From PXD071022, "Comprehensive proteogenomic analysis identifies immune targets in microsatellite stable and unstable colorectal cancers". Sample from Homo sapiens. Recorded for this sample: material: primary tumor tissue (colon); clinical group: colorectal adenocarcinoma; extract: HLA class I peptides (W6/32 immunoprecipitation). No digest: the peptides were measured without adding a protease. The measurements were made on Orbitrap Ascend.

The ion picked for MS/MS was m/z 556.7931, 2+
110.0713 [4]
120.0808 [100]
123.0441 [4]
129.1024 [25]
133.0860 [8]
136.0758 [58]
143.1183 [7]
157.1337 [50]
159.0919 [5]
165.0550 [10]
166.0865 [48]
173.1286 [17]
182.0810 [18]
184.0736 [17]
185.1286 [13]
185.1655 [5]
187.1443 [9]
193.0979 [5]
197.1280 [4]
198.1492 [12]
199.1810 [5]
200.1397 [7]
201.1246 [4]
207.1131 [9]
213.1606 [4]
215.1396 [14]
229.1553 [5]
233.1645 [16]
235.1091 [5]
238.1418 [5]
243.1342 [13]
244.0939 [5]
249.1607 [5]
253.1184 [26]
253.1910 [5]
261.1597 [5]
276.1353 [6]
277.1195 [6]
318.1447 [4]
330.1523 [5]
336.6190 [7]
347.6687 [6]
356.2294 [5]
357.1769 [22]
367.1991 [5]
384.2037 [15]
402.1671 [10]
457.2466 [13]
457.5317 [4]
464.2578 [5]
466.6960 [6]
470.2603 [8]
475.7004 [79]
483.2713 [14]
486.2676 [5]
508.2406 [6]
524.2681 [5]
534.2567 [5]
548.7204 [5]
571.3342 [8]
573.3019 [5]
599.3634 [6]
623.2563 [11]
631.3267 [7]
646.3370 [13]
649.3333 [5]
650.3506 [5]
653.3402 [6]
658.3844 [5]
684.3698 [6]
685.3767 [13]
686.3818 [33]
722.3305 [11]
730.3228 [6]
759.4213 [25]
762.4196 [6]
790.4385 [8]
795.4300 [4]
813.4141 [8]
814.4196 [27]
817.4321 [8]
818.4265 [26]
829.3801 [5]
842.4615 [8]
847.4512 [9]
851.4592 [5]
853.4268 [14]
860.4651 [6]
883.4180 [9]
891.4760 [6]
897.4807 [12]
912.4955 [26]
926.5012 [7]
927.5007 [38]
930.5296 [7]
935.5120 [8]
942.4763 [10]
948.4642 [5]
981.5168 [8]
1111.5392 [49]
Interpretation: FVHVYITSF [0.99]
Modifications: none | Molecular formula: C56H77N11O13 | Calculated monoisotopic mass: 1111.5702 Da | Bond coverage: 6 of 8 | Species: Homo sapiens | Neutral mass: 1111.572 Da | Residues the ladder does not order: F1-H3
Matched peaks:
mz,ion
166.0865,y1
253.1184,y2
384.2037,b3
483.2713,b4
646.3370,b5
759.4213,b6
860.4651,b7
235.1091,y2-H2O
842.4615,b7-H2O
110.0713,immonium H
120.0808,immonium F
136.0758,immonium Y
Another precursor seems to contribute: AIIENLKYF [z=2] - b2 185.1286, y3 457.2466, y5 684.3698, y6 813.4141, y7 926.5012